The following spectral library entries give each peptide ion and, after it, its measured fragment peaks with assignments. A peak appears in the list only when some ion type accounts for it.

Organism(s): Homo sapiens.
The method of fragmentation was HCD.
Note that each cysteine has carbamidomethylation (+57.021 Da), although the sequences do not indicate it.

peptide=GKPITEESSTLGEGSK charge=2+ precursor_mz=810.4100
• (129.1020 28%) <y1-18>
• (147.1119 3%) <y1>
• (169.0968 3%) <b2-17>
• (183.1487 32%) <internal PI-28>
• (186.1230 20%) <b2>
• (211.1433 17%) <internal PI>
• (266.1496 1%) <b3-17>
• (283.1732 2%) <b3>
• (291.1654 10%) <y3>
• (312.1910 10%) <internal PIT>
• (360.1370 3%) <internal TEE>
• (379.2322 8%) <b4-17>
• (396.2615 6%) <b4>
• (441.2347 3%) <internal PITE>
• (477.2308 13%) <y5>
• (497.3048 2%) <b5>
• (570.2768 8%) <internal PITEE>
• (590.3154 8%) <y6>
• (691.3616 3%) <y7>
• (708.8435 20%) <y14-18(2+)>
• (717.8495 100%) <y14(2+)>
• (778.3937 9%) <y8>
• (801.4052 2%) <p-18(2+)>
• (801.9020 3%) <p-17(2+)>
• (865.4243 17%) <y9>
• (994.4702 15%) <y10>
• (1123.5065 16%) <y11>
• (1224.5554 52%) <y12>
• (1337.6458 9%) <y13>
• (1434.6974 22%) <y14>
• (1435.6995 25%) <y14 13C>
P(correct): 99%